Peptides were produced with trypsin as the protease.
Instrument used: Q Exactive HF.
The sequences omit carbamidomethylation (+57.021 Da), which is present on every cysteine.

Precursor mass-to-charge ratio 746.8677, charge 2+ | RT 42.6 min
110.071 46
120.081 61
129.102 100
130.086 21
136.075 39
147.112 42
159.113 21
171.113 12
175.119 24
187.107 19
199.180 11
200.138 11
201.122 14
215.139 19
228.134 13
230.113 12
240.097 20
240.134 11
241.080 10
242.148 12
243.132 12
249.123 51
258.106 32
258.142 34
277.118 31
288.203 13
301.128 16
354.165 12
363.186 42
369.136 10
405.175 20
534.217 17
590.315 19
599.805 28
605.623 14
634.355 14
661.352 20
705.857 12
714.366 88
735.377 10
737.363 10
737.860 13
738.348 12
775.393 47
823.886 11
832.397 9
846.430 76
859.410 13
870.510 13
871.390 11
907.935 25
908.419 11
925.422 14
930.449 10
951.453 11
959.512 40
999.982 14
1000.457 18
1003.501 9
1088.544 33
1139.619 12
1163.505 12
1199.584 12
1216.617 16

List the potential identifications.
FEQELANANISEK, very high

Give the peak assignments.
120.081	imm(F)
129.102	y1-H2O
130.086	y1-NH3
147.112	y1
200.138	internal NI-CO
201.122	internal IS
215.139	internal EL-CO
228.134	internal NI
230.113	internal EQ-CO
240.097	internal EQ-H2O
243.132	internal EL
249.123	a2
258.106	internal EQ
258.142	y2-H2O
277.118	b2
363.186	y3
405.175	b3
534.217	b4
590.315	y5
599.805	y11-H2O^2
661.352	y6
737.860	precursor-H2O^2
738.348	precursor-NH3^2
775.393	y7
846.430	y8
959.512	y9
1088.544	y10
1216.617	y11

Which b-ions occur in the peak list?
b2, b3 and b4.

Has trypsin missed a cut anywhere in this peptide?
The peptide contains none.